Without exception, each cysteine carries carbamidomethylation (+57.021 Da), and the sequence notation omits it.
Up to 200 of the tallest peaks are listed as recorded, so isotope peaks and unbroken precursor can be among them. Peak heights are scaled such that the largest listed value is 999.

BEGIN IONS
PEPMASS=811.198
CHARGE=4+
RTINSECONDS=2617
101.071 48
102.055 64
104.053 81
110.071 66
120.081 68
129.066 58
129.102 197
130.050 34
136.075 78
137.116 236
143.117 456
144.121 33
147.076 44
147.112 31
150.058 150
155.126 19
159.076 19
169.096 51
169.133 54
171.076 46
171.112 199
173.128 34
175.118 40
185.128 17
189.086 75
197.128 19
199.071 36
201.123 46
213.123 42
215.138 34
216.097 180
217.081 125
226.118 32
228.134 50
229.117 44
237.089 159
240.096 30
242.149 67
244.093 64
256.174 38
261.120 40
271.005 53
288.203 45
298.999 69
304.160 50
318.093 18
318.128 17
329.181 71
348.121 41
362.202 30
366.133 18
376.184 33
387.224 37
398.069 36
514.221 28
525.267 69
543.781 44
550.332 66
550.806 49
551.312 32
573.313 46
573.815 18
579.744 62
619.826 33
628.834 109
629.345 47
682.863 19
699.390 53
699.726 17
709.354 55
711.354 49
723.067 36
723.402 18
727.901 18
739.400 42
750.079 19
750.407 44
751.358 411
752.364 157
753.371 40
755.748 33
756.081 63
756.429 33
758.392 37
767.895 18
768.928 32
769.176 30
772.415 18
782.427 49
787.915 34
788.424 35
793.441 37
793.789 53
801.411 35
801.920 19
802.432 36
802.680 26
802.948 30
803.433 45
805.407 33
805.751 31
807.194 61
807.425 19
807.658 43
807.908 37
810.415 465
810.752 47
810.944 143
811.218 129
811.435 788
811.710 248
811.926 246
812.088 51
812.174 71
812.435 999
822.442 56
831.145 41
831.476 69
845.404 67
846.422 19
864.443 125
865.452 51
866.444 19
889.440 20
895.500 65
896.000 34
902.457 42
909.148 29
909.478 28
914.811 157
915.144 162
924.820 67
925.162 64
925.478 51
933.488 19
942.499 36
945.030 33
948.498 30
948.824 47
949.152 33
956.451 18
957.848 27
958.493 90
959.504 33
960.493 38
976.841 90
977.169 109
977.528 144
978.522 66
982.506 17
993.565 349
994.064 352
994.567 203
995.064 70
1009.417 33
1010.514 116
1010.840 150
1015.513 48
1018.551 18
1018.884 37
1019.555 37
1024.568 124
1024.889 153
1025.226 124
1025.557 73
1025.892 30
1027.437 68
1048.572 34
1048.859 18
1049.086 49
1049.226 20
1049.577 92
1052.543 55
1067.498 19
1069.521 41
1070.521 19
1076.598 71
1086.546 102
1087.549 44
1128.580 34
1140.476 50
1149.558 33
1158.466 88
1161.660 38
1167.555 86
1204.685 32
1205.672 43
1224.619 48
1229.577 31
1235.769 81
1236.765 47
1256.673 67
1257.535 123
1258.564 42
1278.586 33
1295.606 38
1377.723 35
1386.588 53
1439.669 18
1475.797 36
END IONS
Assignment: AVGSGSKGKGGEIQPVSVKVGDKVLLPEYGGTK (high)
PTMs: none
Theoretical neutral mass: 3240.7718 Da
Cleavages seen: 15 of 32
Taxon: Homo sapiens
Precursor neutral mass: 3240.763 Da
Order taken from the database: A1-V2, S4-E12, I13-Q14, S17-K19, V20-D22, P27-E28, G30-T32
Interpreted peaks: y1 (147.112), y4 (362.202), y5 (525.267), y7 (751.358), y7(2+) (376.184), y8 (864.443), y9 (977.528), y10 (1076.598), y11 (1204.685), y14 (1475.797), y17(2+) (895.500), y18(2+) (945.030), y19(2+) (993.565), y31(3+) (1024.568), b2 (171.112), b3 (228.134), b12 (1015.513), b14 (1256.673), b14(2+) (628.834), b22(2+) (1019.555), b24(3+) (755.748), b25(3+) (793.441), b26(3+) (831.145), y1-18 (129.102), y8-18 (846.422), y9-17 (960.493), y20-17(2+) (1049.086), b14-18(2+) (619.826), a2 (143.117), GGT internal (216.097), GGE internal (244.093), Q immonium (101.071), E immonium (102.055), Y immonium (136.075), a2 M+1 (144.121), y7 M+1 (752.364), y7 M+2 (753.371), b24(3+) M+1 (756.081), b26(3+) M+1 (831.476), y8 M+1 (865.452), y17(2+) M+1 (896.000), y19(2+) M+1 (994.064), y19(2+) M+2 (994.567), y19(2+) M+3 (995.064)

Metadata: Species sampled: Homo sapiens. The study combines limited proteolysis with SILAC to find proteins whose conformation differs between the non-tumorigenic breast epithelial cell line MCF-10A and the breast cancer cell line MCF-7. Lysates from the two labelled cell lines were mixed and digested either with proteinase K then trypsin, or with trypsin alone. MCF-7 versus MCF-7 mixes served as a null control. Recorded for this sample: material: cell lysate; method: SILAC, Q Exactive; silac pair: MCF-10A vs MCF-7. Fragmented by HCD.